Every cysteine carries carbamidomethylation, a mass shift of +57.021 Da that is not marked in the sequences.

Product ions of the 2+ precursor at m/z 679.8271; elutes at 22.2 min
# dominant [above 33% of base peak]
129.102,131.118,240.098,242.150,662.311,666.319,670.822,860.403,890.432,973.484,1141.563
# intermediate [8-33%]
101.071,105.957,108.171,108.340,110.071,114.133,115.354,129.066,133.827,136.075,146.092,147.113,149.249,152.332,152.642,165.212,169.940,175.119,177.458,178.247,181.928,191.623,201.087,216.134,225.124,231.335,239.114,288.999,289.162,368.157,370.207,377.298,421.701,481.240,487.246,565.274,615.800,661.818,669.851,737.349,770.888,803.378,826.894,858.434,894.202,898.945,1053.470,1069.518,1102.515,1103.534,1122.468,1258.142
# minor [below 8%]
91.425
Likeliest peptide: QQELGHTFENR (0.99)
Formula: C57H87N19O20
Precursor error: +1.6 ppm
Explained intensity: 34%
From protein: Membrane protein insertase YidC (yidC, A0A2D3L8E2)
Position in protein: 219-229
Taxon: Prevotella intermedia
Order taken from the database: Q2-E3, F8-E9
Peak annotations: a1 101.071, imm(H) 110.071, y1 175.119, b2-H2O 239.114, b2-NH3 240.098, y2 289.162, b3-H2O 368.157, y7-H2O++ 421.701, b4-H2O 481.240, y8++ 487.246, y4 565.274, y10++ 615.800, y5 666.319, precursor-H2O++ 670.822, y6 803.378, y7 860.403, y8 973.484, b9-NH3 1053.470

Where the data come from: Source organism: Prevotella intermedia ATCC 25611 = DSM 20706. Experimental condition: strain: ATCC 25611. The proteins were cleaved with trypsin. These spectra were measured on Orbitrap Fusion Lumos.